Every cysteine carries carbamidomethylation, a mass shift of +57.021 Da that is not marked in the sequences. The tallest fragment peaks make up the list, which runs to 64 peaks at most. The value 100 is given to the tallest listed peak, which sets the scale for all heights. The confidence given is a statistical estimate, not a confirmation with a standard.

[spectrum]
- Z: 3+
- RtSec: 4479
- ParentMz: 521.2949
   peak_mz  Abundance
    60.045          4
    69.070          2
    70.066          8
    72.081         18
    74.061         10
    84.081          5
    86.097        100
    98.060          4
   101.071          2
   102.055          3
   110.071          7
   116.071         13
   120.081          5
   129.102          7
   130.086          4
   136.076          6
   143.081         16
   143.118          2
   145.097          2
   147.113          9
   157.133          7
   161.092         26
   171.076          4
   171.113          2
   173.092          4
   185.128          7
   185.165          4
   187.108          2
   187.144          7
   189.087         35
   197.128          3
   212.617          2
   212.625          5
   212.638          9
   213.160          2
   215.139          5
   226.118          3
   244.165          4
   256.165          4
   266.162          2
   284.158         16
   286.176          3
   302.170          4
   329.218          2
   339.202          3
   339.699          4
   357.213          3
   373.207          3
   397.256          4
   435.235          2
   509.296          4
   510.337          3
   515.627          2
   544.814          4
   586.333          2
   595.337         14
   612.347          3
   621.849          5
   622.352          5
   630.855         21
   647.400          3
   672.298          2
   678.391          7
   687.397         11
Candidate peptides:
* STIATALEQHLLHK (99%)
Mods: none; Elemental formula: C69H116N20O21; Precursor error: +0.3 ppm; Share of listed intensity explained: 74%; Bonds covered: 9 of 13; Species: Cryptococcus neoformans; Residues the ladder does not order: S1-T2, L7-Q9, L12-H13
Interpreted peaks: 60.045 a_1, 74.061 y_1^2, 84.081 Imm-K-NH3, 86.097 Imm-L/I, 101.071 Imm-Q, 102.055 Imm-E, 110.071 Imm-H, 129.102 y_1-H2O, 130.086 y_1-NH3, 145.097 AT-CO internal, 147.113 y_1, 157.133 IA-CO internal, 161.092 a_2, 171.076 b_2-H2O, 173.092 AT internal, 185.128 IA internal, 187.144 TI-CO internal, 189.087 b_2, 197.128 TI-H2O internal, 215.139 TI internal, 266.162 y_2-H2O, 284.158 b_3-H2O, 286.176 TIA internal, 302.170 b_3, 357.213 IATA internal, 373.207 b_4, 397.256 y_3, 509.296 y_8^2, 510.337 y_4, 544.814 y_9^2, 586.333 y_10-H2O^2, 595.337 y_10^2, 621.849 y_11-H2O^2, 622.352 y_11-H2O^2 M+1, 630.855 y_11^2, 647.400 y_5, 678.391 y_12-H2O^2, 687.397 y_12^2

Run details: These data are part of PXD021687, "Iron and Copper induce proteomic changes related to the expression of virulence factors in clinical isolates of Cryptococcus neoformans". Sampled organism(s): Cryptococcus neoformans VNI. Experimental condition: strain: clinical isolate 2807 (VNI); material: cytoplasmic protein extract of yeast cells; medium: minimal medium. Digestion enzyme: trypsin. Mass spectrometer: Q Exactive HF.